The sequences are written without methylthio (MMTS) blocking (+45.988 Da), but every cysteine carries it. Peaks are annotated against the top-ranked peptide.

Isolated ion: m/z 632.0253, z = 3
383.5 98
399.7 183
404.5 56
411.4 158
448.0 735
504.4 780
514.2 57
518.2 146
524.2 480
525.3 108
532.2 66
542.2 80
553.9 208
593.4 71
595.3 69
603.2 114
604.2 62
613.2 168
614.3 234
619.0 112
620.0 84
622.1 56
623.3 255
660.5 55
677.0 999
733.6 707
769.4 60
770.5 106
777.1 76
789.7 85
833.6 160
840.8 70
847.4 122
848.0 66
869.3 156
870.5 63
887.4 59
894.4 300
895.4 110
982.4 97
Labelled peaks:
m/z 532.2: y4
m/z 660.5: y5 +Q
m/z 894.4: y7 +PH
m/z 448.0: y7^2
m/z 504.4: y8^2 +L
m/z 553.9: y9^2 +V
m/z 677.0: y11^2 +VF
m/z 733.6: y12^2 +L
m/z 847.4: y14^2 +DI
m/z 542.2: b5
m/z 887.4: b8 +VFV
m/z 524.2: b5-18
m/z 623.3: b6-18
m/z 770.5: b7-18
m/z 525.3: b5-18+i
m/z 895.4: y7+i
Best candidate: EADILVFVLPHQFIPR
How sure: confident
Mods: none; Chemical formula: C91H140N22O22; Share of listed intensity explained: 67%; Bond coverage: 8 of 15; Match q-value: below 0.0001; Precursor neutral mass: 1893.054 Da; Residues the ladder does not order: E1-A2, D3-I4, V6-F7, P10-H11, F13-R16

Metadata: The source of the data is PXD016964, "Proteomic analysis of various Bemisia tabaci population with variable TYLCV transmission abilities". Material from Bemisia tabaci was analysed. Recorded for this sample: material: whole adult insects; medium: cotton seedlings. Cleavage enzyme: trypsin. Data acquired on LTQ Orbitrap Velos. The fragment scans are low resolution (about ±0.5 m/z).